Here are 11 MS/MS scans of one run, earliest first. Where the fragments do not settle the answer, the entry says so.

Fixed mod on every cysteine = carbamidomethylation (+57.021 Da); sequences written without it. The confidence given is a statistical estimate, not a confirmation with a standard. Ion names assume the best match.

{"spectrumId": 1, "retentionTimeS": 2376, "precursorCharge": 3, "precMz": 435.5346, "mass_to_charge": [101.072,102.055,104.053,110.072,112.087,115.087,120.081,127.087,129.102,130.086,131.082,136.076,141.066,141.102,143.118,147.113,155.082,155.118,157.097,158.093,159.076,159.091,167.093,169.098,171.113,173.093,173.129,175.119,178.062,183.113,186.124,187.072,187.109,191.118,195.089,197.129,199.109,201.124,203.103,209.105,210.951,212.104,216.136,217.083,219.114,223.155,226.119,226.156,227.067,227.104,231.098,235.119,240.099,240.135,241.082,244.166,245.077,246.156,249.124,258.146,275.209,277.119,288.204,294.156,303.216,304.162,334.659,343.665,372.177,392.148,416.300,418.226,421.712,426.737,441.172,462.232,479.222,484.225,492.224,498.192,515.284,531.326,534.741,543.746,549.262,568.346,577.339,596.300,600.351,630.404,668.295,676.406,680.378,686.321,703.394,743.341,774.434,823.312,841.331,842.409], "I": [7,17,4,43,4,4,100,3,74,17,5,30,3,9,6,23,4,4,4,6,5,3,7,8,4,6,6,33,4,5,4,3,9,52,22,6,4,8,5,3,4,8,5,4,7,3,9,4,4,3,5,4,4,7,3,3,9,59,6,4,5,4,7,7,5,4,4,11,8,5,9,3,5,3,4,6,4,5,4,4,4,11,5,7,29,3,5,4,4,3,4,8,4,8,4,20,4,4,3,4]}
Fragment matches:
- 102.055: E immonium
- 110.072: H immonium
- 112.087: R-NH3 immonium
- 120.081: F immonium
- 129.102: internal VG-CO
- 157.097: internal VG
- 158.093: y1-NH3
- 159.076: internal DA-CO
- 167.093: internal GH-CO
- 175.119: y1
- 187.072: internal DA
- 191.118: a2
- 195.089: internal GH
- 217.083: internal TD
- 219.114: b2
- 227.067: internal ED-H2O
- 245.077: internal ED
- 246.156: y2
- 249.124: internal FE-CO
- 277.119: internal FE
- 294.156: internal VGH
- 334.659: y6-H2O 2+
- 343.665: y6 2+
- 372.177: y7 2+
- 392.148: internal FED
- 421.712: y8 2+
- 441.172: internal HSTD
- 462.232: y4
- 479.222: y9 2+
- 534.741: y10-H2O 2+
- 543.746: y10 2+
- 549.262: y5
- 686.321: y6
- 743.341: y7
- 842.409: y8
Best candidate: AFEDVGHSTDAR
Certainty: 0.99

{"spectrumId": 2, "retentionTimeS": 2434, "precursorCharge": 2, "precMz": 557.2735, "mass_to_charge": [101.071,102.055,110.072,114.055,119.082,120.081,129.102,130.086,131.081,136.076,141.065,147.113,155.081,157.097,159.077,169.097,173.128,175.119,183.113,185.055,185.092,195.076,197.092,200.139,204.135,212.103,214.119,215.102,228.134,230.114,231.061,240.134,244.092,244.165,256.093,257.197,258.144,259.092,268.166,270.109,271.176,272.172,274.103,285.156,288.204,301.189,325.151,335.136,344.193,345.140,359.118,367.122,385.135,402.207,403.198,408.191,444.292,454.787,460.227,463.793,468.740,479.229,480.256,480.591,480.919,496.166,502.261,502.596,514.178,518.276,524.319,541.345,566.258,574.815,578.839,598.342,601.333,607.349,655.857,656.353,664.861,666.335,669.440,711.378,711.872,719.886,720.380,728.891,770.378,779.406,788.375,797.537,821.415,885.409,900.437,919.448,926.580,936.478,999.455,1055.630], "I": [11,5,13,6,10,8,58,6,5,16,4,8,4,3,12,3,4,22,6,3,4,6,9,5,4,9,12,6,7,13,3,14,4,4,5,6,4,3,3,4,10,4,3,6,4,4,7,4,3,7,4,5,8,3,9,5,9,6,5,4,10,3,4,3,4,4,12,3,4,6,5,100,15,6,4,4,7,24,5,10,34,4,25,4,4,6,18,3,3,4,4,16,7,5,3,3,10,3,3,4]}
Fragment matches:
- 129.102: y1-H2O
- 130.086: y1-NH3
- 136.076: Y immonium
- 147.113: y1
- 200.139: a2
- 204.135: y2
- 228.134: b2
- 285.156: b3
- 344.193: y4-CH4SO
- 408.191: y4
- 479.229: y5
- 502.261: y6-CH4SO
- 566.258: y6
- 601.333: y7-CH4SO
- 821.415: y9-CH4SO
- 885.409: y9
- 999.455: y10
Best candidate: INGYVSAGM(ox)GK with an M+1 precursor
Certainty: 0.90

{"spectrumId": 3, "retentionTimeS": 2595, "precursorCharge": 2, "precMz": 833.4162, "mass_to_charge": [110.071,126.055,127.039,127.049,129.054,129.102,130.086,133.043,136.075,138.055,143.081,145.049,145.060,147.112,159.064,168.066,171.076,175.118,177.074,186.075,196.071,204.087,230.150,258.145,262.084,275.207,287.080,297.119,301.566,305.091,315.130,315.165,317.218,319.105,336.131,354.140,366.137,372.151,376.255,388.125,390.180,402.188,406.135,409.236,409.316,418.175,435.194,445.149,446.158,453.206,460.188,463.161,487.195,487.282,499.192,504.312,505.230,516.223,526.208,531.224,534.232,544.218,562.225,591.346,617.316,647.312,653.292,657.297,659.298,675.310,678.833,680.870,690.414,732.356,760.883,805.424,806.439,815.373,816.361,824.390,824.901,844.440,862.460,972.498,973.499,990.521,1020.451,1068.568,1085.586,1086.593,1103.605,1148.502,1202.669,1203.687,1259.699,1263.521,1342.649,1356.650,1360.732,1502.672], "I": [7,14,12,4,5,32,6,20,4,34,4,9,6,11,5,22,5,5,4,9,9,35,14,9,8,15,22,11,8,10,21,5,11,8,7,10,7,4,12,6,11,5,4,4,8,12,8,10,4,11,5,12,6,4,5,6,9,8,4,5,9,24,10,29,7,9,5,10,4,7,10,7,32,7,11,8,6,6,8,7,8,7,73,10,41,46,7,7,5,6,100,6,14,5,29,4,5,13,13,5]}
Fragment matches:
- 127.049: b2-H2O
- 129.102: y1-H2O
- 130.086: y1-NH3
- 133.043: C(cam) immonium
- 145.060: b2
- 147.112: y1
- 230.150: internal TK
- 258.145: internal TGV
- 262.084: internal CT
- 275.207: y2
- 287.080: b3-H2O
- 305.091: b3
- 315.165: internal VSQ
- 319.105: internal CTG
- 376.255: y3
- 388.125: b4-H2O
- 406.135: b4
- 418.175: internal CTGV
- 445.149: b5-H2O
- 463.161: b5
- 487.282: y4-NH3
- 504.312: y4
- 534.232: a6
- 544.218: b6-H2O
- 562.225: b6
- 591.346: y5
- 647.312: a7
- 657.297: b7-H2O
- 675.310: b7
- 680.870: y13 2+
- 690.414: y6
- 760.883: y14 2+
- 844.440: y8-H2O
- 862.460: y8
- 972.498: y9-H2O
- 973.499: y9-NH3
- 990.521: y9
- 1085.586: y10-H2O
- 1086.593: y10-H2O isotope
- 1103.605: y10
- 1202.669: y11
- 1259.699: y12
- 1360.732: y13
Best candidate: GSCTGVLQGDVSQTKK with an M+1 precursor
Certainty: 0.99

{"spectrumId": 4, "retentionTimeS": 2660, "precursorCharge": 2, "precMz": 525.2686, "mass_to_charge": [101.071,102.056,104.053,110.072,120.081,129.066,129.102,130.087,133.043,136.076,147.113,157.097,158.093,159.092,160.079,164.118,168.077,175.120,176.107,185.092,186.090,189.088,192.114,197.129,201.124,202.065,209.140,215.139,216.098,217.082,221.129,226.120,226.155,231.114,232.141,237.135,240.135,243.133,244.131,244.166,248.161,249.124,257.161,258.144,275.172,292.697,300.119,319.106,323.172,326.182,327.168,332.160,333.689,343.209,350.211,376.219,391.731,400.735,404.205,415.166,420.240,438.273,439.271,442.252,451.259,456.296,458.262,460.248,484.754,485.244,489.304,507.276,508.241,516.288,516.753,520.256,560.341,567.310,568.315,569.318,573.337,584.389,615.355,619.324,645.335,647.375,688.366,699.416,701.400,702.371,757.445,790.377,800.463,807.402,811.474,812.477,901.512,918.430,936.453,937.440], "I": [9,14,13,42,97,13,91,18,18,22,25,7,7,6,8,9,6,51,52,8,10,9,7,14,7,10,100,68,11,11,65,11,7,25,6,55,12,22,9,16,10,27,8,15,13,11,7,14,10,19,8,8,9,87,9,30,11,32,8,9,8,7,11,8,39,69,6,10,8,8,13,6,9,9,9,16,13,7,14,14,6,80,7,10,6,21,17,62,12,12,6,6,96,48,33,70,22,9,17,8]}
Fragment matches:
- 101.071: Q immonium
- 102.056: E immonium
- 129.102: y1-H2O
- 130.087: y1-NH3
- 133.043: C(cam) immonium
- 147.113: y1
- 215.139: a2
- 243.133: b2
- 257.161: y2-H2O
- 258.144: y2-NH3
- 275.172: y2
- 376.219: y3
- 404.205: y7 2+
- 489.304: y4
- 516.753: prec-NH3 2+
- 560.341: y5
- 647.375: y6
- 790.377: y7-NH3
- 807.402: y7
- 918.430: y8-H2O
- 936.453: y8
Best candidate: LECSALTQK
Certainty: 0.99

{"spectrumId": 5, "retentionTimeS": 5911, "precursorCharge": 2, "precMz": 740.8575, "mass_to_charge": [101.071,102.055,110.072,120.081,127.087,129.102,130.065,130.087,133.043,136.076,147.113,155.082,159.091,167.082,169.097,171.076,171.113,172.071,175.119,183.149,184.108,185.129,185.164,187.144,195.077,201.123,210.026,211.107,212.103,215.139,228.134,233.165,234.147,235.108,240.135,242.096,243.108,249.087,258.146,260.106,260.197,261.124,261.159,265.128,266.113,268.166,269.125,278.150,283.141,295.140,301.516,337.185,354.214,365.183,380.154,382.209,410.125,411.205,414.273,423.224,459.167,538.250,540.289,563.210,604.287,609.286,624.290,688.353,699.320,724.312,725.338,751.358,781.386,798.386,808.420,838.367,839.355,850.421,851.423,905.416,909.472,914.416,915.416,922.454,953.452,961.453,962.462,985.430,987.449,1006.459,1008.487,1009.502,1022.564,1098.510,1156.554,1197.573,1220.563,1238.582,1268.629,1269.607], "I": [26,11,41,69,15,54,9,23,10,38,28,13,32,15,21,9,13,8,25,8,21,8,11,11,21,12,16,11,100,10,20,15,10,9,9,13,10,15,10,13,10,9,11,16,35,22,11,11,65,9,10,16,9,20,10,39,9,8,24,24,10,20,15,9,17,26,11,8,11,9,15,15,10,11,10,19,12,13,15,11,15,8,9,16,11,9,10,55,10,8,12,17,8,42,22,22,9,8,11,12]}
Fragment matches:
- 102.055: E immonium
- 120.081: F immonium
- 129.102: y1-H2O
- 130.087: y1-NH3
- 147.113: y1
- 184.108: a2
- 195.077: b2-NH3
- 212.103: b2
- 258.146: y2-H2O
- 265.128: b3-H2O
- 266.113: b3-NH3
- 268.166: internal PAV
- 283.141: b3
- 354.214: a4
- 365.183: b4-NH3
- 382.209: b4
- 423.224: y3
- 538.250: y4
- 609.286: y5
- 724.312: y6
- 838.367: y7
- 985.430: y8
- 1098.510: y9
- 1197.573: y10
- 1268.629: y11
Best candidate: NPAVIFNDADFEK with an M+1 precursor
Certainty: 0.99

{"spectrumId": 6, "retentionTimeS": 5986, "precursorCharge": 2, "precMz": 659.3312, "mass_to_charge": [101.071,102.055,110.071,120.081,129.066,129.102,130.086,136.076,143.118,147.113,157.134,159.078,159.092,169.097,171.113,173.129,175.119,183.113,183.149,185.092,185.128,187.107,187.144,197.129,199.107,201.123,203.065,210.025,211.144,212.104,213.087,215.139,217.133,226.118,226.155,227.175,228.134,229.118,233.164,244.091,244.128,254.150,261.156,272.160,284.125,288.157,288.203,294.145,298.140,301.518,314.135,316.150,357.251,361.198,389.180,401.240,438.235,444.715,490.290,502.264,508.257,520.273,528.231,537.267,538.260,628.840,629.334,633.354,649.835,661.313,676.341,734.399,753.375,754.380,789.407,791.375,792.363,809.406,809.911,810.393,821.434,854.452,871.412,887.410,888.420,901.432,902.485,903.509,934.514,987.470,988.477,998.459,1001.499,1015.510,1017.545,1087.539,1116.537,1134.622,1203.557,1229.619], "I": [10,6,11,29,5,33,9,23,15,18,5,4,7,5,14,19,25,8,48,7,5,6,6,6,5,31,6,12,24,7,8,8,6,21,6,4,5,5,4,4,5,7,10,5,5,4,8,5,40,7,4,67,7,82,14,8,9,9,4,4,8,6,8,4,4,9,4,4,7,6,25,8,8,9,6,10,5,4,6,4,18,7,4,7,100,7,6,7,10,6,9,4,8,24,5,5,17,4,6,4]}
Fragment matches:
- 159.092: W immonium
- 173.129: a2
- 175.119: y1
- 183.113: b2-H2O
- 201.123: b2
- 288.157: a3
- 298.140: b3-H2O
- 314.135: internal PDT
- 316.150: b3
- 361.198: y2
- 444.715: y7 2+
- 528.231: internal PDTVD
- 676.341: y5
- 791.375: y6
- 888.420: y7
- 1001.499: y8
- 1116.537: y9
- 1203.557: y10
Best candidate: LSDLPDTVDWR with an M+1 precursor
Certainty: 0.99

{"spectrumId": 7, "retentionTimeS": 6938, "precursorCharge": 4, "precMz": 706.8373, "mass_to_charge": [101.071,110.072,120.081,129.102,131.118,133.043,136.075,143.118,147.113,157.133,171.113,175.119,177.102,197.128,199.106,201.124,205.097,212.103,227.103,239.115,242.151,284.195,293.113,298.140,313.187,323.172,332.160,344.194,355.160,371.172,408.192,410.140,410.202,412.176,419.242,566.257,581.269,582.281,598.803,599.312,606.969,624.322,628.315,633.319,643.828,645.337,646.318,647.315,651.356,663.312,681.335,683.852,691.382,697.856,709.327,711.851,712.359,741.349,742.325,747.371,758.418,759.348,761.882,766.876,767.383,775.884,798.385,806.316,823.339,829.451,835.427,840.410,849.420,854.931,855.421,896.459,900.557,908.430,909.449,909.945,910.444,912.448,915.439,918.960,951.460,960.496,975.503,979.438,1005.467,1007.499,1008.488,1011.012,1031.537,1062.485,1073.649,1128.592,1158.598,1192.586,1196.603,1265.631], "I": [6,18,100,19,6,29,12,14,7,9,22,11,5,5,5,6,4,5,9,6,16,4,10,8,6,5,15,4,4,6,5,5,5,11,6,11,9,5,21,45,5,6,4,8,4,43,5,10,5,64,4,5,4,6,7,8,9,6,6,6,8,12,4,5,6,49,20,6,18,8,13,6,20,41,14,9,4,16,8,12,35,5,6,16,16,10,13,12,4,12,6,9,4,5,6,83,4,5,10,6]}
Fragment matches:
- 110.072: H immonium
- 120.081: F immonium
- 129.102: y1-H2O
- 133.043: C(cam) immonium
- 147.113: y1
- 298.140: internal PEA
- 332.160: y6 2+
- 344.194: y3-CH4SO
- 355.160: internal PEAG
- 408.192: y3
- 412.176: y7 2+
- 566.257: y5
- 598.803: b11 2+
- 599.312: y6-CH4SO
- 663.312: y6
- 711.851: b13 2+
- 712.359: b13 2+ isotope
- 747.371: b14 2+
- 759.348: y7-CH4SO
- 766.876: b15-H2O 2+
- 767.383: b15-H2O 2+ isotope
- 775.884: b15 2+
- 806.316: y7-NH3
- 823.339: y7
- 840.410: b16-H2O 2+
- 849.420: b16 2+
- 912.448: b8
- 915.439: y9-CH4SO
- 951.460: b18 2+
- 979.438: y9
- 1196.603: b11
Best candidate: FDKDGVLHGINPEAGFFGVCPGTNM(ox)K with an M+1 precursor
Certainty: 0.95

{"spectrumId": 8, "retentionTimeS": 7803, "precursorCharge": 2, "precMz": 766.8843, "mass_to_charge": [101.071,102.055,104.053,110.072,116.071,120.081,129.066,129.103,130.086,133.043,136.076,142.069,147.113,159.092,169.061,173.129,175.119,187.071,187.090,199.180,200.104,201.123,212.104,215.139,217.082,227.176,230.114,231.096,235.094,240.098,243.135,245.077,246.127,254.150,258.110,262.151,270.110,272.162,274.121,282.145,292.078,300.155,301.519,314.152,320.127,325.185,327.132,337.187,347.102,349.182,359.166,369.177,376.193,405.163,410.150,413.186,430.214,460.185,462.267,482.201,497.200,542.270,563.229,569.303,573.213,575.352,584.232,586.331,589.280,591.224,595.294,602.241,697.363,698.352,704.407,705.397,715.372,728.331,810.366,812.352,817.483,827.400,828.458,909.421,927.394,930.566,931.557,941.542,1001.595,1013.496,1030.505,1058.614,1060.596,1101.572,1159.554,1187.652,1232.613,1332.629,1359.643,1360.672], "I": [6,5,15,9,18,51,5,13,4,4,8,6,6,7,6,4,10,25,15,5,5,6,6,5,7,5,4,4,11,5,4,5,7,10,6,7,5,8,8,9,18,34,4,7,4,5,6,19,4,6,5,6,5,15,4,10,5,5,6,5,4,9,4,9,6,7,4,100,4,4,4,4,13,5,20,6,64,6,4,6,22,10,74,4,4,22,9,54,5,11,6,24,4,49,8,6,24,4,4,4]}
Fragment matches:
- 102.055: a1
- 104.053: M immonium
- 133.043: C(cam) immonium
- 169.061: b2-H2O
- 175.119: y1
- 187.071: b2
- 199.180: internal LI-CO
- 215.139: internal IE-CO
- 227.176: internal LI
- 243.135: internal IE
- 246.127: internal CL-CO
- 262.151: y2
- 272.162: a3
- 274.121: internal CL
- 282.145: b3-H2O
- 292.078: internal MC
- 300.155: b3
- 325.185: internal PLN
- 349.182: y6-H2O 2+
- 359.166: y3-NH3
- 376.193: y3
- 405.163: internal IMC
- 413.186: b4-H2O
- 462.267: y8-H2O 2+
- 563.229: a5
- 569.303: y5-NH3
- 573.213: b5-H2O
- 586.331: y5
- 591.224: b5
- 697.363: y6-H2O
- 698.352: y6-NH3
- 715.372: y6
- 828.458: y7
- 941.542: y8
- 1101.572: y9
- 1232.613: y10
Best candidate: EGIMCLIEPLNSR with an M+1 precursor
Certainty: 0.99

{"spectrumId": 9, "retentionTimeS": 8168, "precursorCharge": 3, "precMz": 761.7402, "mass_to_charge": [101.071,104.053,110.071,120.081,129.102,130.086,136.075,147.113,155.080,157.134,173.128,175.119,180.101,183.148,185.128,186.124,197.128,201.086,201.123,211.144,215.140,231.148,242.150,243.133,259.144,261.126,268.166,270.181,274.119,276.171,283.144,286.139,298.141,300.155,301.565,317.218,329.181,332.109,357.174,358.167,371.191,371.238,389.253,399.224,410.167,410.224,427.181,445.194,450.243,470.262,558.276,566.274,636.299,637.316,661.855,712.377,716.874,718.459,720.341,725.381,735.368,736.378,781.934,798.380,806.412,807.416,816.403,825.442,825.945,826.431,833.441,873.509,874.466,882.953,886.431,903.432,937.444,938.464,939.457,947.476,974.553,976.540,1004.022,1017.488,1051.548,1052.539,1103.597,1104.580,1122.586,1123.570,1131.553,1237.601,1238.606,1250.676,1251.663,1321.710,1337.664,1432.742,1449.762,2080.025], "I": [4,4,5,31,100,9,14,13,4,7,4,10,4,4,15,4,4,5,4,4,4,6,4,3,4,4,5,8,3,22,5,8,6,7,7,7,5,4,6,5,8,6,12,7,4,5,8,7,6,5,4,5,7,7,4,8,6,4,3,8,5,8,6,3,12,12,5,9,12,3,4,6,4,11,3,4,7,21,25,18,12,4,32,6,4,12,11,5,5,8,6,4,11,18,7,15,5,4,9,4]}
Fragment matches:
- 101.071: Q immonium
- 120.081: F immonium
- 129.102: y1-H2O
- 130.086: y1-NH3
- 147.113: y1
- 186.124: b3-H2O 2+
- 259.144: b2-NH3
- 276.171: b2
- 300.155: internal EGI
- 317.218: y3
- 329.181: internal SIQ
- 332.109: internal EDS
- 357.174: internal GEGI
- 371.238: b3-H2O
- 389.253: b3
- 445.194: internal LEDS
- 712.377: y19 3+
- 716.874: y13-NH3 2+
- 725.381: y13 2+
- 781.934: y14 2+
- 816.403: b7-NH3
- 825.442: y15 2+
- 825.945: y15 2+ isotope
- 833.441: b7
- 873.509: y8
- 882.953: y16 2+
- 938.464: y17-H2O 2+
- 947.476: y17 2+
- 974.553: y9
- 1004.022: y18 2+
- 1103.597: y10
- 1250.676: y11
- 1321.710: y12
- 1432.742: y13-NH3
- 1449.762: y13
Best candidate: FKLEDSIQAFETTLRGEGIK with an M+1 precursor
Certainty: 0.99

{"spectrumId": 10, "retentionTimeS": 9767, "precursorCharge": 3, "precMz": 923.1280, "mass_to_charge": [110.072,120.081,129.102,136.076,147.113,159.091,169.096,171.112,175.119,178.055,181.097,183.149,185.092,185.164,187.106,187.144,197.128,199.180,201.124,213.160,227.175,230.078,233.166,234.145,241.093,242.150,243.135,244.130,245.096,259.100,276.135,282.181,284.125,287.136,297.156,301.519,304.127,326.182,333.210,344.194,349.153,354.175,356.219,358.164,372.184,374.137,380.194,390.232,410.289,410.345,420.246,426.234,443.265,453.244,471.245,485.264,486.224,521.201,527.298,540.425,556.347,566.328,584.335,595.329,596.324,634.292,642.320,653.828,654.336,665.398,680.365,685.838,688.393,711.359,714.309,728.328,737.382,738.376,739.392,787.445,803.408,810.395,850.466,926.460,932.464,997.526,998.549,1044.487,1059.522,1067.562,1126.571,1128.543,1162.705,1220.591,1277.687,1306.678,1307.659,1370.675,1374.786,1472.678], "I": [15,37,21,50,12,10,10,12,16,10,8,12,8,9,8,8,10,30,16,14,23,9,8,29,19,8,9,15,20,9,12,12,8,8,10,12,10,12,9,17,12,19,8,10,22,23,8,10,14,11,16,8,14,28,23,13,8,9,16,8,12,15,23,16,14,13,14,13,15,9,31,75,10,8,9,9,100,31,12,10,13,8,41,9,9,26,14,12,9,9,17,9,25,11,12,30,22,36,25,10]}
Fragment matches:
- 120.081: F immonium
- 129.102: y1-H2O
- 136.076: Y immonium
- 147.113: y1
- 234.145: y2
- 241.093: b4-H2O
- 259.100: b4
- 276.135: internal FAG
- 333.210: y3
- 344.194: a5
- 354.175: b5-H2O
- 372.184: b5
- 374.137: internal PM(ox)E
- 420.246: y4
- 453.244: b6-H2O
- 556.347: a7
- 566.328: b7-H2O
- 584.335: b7
- 634.292: internal PM(ox)EFL
- 665.398: b8-H2O
- 680.365: y6
- 685.838: y12 2+
- 737.382: y7
- 850.466: y8
- 997.526: y9
- 1126.571: y10
- 1370.675: y12
Best candidate: GGGSIVLVSSFAGYTPM(ox)EFLGPYSVSK with an M+1 precursor
Certainty: 0.85
Not ruled out: GGGSIVLVSSFAGYTP(ox)MEFLGPYSVSK with an M+1 precursor (prob. 0.10)

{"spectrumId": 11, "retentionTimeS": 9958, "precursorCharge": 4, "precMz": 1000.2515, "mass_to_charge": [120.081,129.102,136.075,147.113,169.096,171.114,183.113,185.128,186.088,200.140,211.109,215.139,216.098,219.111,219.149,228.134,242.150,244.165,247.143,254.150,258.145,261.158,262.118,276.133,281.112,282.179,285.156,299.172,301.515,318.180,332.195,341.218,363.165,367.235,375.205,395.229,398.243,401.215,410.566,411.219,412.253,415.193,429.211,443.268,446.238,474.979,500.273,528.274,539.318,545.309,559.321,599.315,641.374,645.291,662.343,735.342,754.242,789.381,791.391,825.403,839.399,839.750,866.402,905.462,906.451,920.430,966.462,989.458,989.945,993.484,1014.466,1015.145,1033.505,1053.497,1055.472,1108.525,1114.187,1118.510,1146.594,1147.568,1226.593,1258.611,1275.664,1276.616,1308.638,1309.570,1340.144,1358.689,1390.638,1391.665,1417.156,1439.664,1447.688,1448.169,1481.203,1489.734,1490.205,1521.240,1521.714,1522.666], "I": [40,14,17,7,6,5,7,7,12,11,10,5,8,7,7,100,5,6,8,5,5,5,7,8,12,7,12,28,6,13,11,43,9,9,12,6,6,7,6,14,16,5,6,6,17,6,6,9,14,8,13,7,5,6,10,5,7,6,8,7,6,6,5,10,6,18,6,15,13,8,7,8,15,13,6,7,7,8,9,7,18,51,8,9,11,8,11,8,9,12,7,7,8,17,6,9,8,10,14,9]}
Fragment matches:
- 120.081: F immonium
- 129.102: y1-H2O
- 136.075: Y immonium
- 147.113: y1
- 169.096: internal PA
- 171.114: internal VA
- 185.128: internal LA
- 186.088: internal AN
- 200.140: a2
- 211.109: b2-NH3
- 216.098: internal NT
- 219.111: internal AF
- 219.149: internal FV-CO
- 228.134: b2
- 247.143: internal FV
- 258.145: y2-H2O
- 261.158: internal LF
- 262.118: internal FN
- 282.179: internal PAL
- 285.156: internal VAN
- 299.172: internal NLA
- 318.180: internal AFV
- 332.195: internal LAF
- 341.218: b3
- 363.165: internal FNT
- 375.205: internal NLF
- 395.229: b4-NH3
- 412.253: b4
- 415.193: internal REE
- 446.238: internal NLAF
- 539.318: internal PALEK
- 559.321: b5
- 641.374: b6-NH3
- 662.343: y5
- 791.391: y6
- 839.399: y21 3+
- 920.430: y7
- 989.458: y16 2+
- 1014.466: y25 3+
- 1033.505: y8
- 1053.497: y17 2+
- 1146.594: y9
- 1258.611: y21 2+
- 1275.664: y10
- 1340.144: y22 2+
- 1390.638: y23 2+
- 1447.688: y24 2+
- 1521.240: y25 2+
Best candidate: LNLAFVANLFNTYPALEKPDDM(ox)EVELIEETREEK with an M+1 precursor
Certainty: 0.65
Not ruled out: LNLAFVANLFN(deam)TYPALEKPDDM(ox)EVELIEETREEK (prob. 0.25); LNLAFVANLFNTYPALEKP(ox)DDMEVELIEETREEK with an M+1 precursor (prob. 0.05)

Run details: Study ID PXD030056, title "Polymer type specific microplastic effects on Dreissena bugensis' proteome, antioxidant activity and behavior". Organism of origin: Dreissena rostriformis bugensis. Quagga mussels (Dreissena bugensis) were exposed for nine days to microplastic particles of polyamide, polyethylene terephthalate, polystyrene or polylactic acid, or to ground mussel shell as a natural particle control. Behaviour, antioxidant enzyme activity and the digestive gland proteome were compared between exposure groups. The sample: material: digestive gland. Peptides were generated by digestion with trypsin. Instrument = Q Exactive HF-X.